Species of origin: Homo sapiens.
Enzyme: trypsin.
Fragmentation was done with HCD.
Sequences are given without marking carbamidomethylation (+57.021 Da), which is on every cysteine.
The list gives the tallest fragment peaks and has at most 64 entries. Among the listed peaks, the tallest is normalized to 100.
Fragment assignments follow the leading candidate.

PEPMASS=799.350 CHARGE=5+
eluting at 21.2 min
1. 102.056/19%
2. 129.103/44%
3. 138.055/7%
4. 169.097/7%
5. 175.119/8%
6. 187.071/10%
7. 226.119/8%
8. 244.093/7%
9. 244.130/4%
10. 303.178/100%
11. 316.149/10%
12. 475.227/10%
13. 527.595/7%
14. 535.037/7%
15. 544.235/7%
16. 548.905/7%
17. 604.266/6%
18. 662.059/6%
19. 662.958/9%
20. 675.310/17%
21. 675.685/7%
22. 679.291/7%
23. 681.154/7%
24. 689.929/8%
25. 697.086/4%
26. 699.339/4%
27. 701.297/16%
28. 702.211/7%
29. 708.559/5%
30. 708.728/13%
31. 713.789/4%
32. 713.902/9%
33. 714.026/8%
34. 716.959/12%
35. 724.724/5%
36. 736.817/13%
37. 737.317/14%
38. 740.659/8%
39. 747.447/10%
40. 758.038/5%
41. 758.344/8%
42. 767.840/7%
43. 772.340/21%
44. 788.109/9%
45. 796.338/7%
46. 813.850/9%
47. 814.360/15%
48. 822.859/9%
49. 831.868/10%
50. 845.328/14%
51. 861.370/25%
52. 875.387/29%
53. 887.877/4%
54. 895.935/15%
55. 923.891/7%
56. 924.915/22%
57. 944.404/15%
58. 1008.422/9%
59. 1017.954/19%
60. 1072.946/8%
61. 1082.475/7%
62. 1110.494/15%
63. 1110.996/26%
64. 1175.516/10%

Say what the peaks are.
303.18,y2
875.39,y16++
1111.00,y22++ isotope
861.37,y8
924.92,y17++
772.34,b15++
102.06,imm(E)
1017.95,y19++
675.31,y6
701.30,b13++
1110.49,y22++
944.40,b19++
737.32,b14++ isotope
845.33,b8
736.82,b14++
475.23,y4
316.15,int(EVS)
831.87,y15++
187.07,int(GE)
813.85,b16-H2O++
1008.42,b21++
822.86,b16++
740.66,y22+++
175.12,y1
226.12,b2-H2O
1072.95,b22++
544.24,b5
548.91,b16+++
244.09,int(DQ)
604.27,y5
244.13,b2

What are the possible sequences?
- KDQGDGEDSRSPEAATEGGAGEVSKERESGDGEAEGDQR	99%

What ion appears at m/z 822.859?
For m/z 822.859, the assignment is b16++: the first 16 residues (KDQGDGEDSRSPEAAT), charge 2+.

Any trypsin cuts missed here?
The peptide has 4, after K1, R10, K25 and R27.

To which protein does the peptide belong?
Rho GTPase-activating protein 30 (ARHGAP30, Q7Z6I6), residues 812 to 850.